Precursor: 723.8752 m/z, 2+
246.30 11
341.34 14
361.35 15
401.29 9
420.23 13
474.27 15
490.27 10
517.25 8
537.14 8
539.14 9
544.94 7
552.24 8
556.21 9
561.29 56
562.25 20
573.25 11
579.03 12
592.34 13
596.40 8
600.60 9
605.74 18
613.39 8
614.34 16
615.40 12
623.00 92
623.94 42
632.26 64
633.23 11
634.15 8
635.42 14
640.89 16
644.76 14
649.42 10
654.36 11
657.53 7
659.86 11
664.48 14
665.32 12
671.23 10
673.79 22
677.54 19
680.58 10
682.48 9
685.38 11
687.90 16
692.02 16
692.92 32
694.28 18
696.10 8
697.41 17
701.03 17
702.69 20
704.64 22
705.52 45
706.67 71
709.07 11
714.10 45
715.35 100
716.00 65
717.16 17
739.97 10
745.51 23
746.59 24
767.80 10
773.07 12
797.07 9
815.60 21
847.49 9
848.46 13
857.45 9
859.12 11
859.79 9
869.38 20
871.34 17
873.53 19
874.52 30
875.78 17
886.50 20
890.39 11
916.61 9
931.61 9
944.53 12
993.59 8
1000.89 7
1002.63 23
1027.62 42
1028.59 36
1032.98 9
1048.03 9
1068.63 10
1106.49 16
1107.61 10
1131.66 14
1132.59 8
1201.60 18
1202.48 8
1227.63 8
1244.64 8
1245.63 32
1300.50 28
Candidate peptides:
1. TTNQQEIASLDVK 99%
Molecular formula: C60H103N17O24
Mass error: -0.2 ppm
Intensity explained: 32%
Backbone bonds with an ion: 9 of 12
Protein match: SWI/SNF-related matrix-associated actin-dependent regulator of chromatin subfamily D member 2 (SMARCD2, Q92925)
Measured neutral mass: 1445.736 Da
Stretches of unproven order: N3-Q4, V12-K13
Assigned peaks: 246.30 is y2; 361.35 is y3; 474.27 is y4; 556.21 is b5-NH3; 561.29 is y5; 562.25 is y5 isotope; 573.25 is b5; 623.00 is y11++; 632.26 is y6; 633.23 is y6 isotope; 685.38 is b6-NH3; 715.35 is precursor-H2O++; 745.51 is y7; 815.60 is b7; 869.38 is b8-NH3; 874.52 is y8; 886.50 is b8; 1002.63 is y9; 1068.63 is b10-H2O; 1201.60 is b11; 1202.48 is b11 isotope; 1244.64 is y11

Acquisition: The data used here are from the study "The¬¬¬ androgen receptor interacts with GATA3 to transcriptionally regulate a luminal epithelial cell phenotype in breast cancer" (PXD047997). The material is from Homo sapiens. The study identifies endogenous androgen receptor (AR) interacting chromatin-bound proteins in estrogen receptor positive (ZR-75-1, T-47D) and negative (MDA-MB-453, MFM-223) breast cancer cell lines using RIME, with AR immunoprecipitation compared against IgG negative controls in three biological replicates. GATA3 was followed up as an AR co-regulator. Experimental condition: material: breast cancer cell line chromatin; extract: chromatin immunoprecipitation (RIME). For digestion, trypsin was used. Run on LTQ Orbitrap Velos, fragmented with CID. The fragment scans are low resolution (about ±0.5 m/z).